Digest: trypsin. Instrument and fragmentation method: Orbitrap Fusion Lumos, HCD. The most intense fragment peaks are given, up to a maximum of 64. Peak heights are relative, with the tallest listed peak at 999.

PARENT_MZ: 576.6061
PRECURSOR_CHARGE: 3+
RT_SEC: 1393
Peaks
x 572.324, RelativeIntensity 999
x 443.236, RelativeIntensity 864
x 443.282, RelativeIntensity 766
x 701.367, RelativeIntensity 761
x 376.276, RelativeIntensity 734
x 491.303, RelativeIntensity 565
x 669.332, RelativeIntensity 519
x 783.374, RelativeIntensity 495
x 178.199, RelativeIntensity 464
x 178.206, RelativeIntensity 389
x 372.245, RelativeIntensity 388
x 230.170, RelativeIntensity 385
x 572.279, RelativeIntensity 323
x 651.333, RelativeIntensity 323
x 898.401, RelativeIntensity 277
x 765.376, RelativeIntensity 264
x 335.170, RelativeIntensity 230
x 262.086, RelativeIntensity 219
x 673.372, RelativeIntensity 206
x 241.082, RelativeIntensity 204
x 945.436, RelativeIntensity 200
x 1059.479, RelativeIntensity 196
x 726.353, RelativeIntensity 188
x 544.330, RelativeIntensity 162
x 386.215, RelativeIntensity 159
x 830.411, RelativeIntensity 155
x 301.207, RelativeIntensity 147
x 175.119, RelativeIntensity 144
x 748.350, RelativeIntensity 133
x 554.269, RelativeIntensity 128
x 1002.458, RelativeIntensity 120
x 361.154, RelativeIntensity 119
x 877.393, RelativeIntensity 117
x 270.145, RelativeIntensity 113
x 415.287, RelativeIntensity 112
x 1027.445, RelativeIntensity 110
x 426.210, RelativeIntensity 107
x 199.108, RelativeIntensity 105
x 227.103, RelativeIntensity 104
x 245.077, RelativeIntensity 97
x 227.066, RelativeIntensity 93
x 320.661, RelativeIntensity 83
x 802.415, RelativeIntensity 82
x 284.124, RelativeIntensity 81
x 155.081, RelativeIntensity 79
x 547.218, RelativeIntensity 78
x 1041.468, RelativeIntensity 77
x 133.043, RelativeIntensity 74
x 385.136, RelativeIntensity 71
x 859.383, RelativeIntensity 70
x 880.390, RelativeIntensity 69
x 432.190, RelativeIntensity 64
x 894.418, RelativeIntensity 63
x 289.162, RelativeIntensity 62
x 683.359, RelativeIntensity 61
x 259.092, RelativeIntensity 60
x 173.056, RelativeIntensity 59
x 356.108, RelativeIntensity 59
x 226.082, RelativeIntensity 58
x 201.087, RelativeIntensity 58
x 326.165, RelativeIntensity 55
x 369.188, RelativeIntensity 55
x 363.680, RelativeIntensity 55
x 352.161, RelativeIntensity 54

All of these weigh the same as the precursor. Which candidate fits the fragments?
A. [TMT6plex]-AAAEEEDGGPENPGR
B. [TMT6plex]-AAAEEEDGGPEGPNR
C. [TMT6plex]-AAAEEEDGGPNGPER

Answer: B
Count the b and y ions that match: 19 for A, 21 for B and 18 for C.

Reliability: almost certain, 99%
Fragment annotation:
155.081	internal GP
173.056	internal DG
175.119	y1
199.108	internal PE-CO
201.087	internal AE
227.066	internal ED-H2O
227.103	internal PE
230.170	whole tag
241.082	internal EE-H2O
245.077	internal ED
259.092	internal EE
284.124	internal GPE
289.162	y2
301.207	b1
326.165	y6-H2O^2
335.170	y6^2
363.680	y7^2
369.188	y3-NH3
372.245	b2
386.215	y3
415.287	a3
426.210	y4-NH3
443.236	y4
443.282	b3
544.330	a4
554.269	y5-H2O
572.279	y5
572.324	b4
669.332	y6
673.372	a5
683.359	b5-H2O
701.367	b5
726.353	y7
783.374	y8
802.415	a6
830.411	b6
880.390	y9-H2O
898.401	y9
945.436	b7
1002.458	b8
1027.445	y10
1041.468	b9-H2O
1059.479	b9